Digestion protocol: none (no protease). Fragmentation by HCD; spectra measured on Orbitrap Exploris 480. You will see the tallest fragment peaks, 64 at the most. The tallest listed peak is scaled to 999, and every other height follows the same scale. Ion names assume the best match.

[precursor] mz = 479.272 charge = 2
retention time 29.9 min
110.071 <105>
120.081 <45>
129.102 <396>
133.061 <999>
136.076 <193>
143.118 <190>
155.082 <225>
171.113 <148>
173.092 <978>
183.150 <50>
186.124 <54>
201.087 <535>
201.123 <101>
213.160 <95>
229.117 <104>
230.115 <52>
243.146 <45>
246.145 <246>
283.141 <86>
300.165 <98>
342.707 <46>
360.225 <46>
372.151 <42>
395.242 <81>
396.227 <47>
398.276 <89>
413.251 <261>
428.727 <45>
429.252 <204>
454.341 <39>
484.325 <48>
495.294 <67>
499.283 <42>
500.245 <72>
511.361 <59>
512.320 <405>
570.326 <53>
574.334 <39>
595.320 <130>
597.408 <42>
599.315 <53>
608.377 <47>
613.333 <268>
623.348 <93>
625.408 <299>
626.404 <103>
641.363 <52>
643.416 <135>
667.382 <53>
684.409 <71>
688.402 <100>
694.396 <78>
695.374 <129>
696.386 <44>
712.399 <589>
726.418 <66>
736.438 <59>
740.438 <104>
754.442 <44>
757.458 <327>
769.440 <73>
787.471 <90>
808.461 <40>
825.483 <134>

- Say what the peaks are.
  y1	133.061
a2	173.092
GK internal	186.124
b2	201.087
LV internal	213.160
y2-NH3	229.117
y2	246.145
NGK internal	300.165
b4	372.151
GKLV internal	398.276
NGKL internal	413.251
KLVI internal	454.341
b5	500.245
b6-H2O	595.320
b6	613.333
y6	643.416
a7	684.409
b7-H2O	694.396
b7-NH3	695.374
b7	712.399
y7-NH3	740.438
y7	757.458
b8-NH3	808.461
b8	825.483

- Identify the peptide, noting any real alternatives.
  1. AENGKLVIN - firm

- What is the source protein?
  Glyceraldehyde-3-phosphate dehydrogenase (GAPDH, P04406, Homo sapiens), residues 62 to 70.

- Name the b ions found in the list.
  b2, b4, b5, b6, b7 and b8.

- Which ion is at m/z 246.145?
  The identity of the m/z 246.145 peak is y2: the last 2 residues (IN), charge 1+.

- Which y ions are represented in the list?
  y1, y2, y6 and y7.